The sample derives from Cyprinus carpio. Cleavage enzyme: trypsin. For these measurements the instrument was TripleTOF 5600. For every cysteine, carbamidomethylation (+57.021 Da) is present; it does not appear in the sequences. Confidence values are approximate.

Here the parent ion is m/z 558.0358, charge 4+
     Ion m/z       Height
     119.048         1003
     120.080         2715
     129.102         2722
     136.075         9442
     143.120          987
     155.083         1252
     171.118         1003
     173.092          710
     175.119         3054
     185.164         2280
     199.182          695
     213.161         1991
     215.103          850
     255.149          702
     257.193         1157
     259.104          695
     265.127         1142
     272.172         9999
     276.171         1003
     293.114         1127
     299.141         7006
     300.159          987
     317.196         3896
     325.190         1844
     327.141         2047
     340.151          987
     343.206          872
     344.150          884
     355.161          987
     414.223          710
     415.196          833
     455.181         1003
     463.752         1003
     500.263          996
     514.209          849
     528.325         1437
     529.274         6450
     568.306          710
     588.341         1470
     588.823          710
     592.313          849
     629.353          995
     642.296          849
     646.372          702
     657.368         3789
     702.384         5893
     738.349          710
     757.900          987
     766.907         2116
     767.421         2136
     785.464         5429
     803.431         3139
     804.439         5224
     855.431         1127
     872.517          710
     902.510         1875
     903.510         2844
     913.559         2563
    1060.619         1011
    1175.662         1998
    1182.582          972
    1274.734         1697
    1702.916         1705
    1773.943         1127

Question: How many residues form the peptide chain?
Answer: The peptide has 19 residues.

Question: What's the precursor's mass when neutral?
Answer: 2228.114 Da, obtained as 4 × (m/z − 1.00728).

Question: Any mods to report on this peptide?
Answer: Modifications to report: none.

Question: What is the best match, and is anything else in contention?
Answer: YYEAGLEEVDFKKKPDAAR
Confidence: confident

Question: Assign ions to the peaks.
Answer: immonium F = 120.080, immonium Y = 136.075, y1 = 175.119, int(VD) = 215.103, int(FK) = 276.171, int(YE) = 293.114, a2 = 299.141, y3 = 317.196, int(PDAA) = 355.161, y4-NH3 = 415.196, y5 = 529.274, y15^3 = 568.306, y10^2 = 588.341, y11-NH3^2 = 629.353, y6 = 657.368, y12^2 = 702.384, y13-H2O^2 = 757.900, y13^2 = 766.907, y7 = 785.464, y8 = 913.559, y9 = 1060.619, y10 = 1175.662, y11 = 1274.734, y15 = 1702.916, y16 = 1773.943

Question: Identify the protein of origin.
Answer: Serpin B6 (A0A8C1Q350), residues 232 to 250; number of other genes with the same peptide: 9.

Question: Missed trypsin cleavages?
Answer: 2: after K12 and K13.

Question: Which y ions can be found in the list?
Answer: y1, y3, y5, y6, y7, y8, y9, y10, y11, y12, y13, y15 and y16.

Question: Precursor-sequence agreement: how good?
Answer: The mass error is +1.2 ppm, as the calculated m/z is 558.0351.